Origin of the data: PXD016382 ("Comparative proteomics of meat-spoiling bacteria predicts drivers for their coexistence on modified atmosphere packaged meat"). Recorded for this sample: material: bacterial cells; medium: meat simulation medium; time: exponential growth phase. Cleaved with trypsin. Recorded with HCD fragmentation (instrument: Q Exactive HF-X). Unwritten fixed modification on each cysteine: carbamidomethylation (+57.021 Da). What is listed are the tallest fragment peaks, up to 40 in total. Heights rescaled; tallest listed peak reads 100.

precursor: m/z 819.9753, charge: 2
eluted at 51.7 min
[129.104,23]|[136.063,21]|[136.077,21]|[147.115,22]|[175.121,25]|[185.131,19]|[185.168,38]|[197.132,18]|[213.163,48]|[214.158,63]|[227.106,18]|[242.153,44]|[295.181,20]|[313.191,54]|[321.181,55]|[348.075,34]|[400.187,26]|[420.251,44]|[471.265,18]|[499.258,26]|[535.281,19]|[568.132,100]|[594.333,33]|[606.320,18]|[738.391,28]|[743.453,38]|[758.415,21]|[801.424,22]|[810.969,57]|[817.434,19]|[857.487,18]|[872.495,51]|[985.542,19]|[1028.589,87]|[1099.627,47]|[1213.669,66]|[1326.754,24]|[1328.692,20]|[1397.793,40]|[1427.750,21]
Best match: QIALNAGVEGAVIVER
Estimated probability: 0.98
Modified residues: none
Error: +15.8 ppm
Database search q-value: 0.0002
Protein: Chaperonin GroEL (groL, A0A1D2LTB7)
Protein's organism: Brochothrix thermosphacta
Order not shown by the fragments: Q1-I2, G7-V8, G10-E15
Matched peaks:
  175.12 y(1)+
  743.45 y(7)+
  872.50 y(8)+
  1028.59 y(10)+
  1099.63 y(11)+
  1213.67 y(12)+
  1326.75 y(13)+
  1397.79 y(14)+
  242.15 b(2)+
  313.19 b(3)+
  295.18 b(3)-H2O+
  594.33 b(6)-NH3+
  214.16 a(2)+
  810.97 prec-H2O++
  185.13 internal IA
  185.17 internal VI-CO
  213.16 internal VI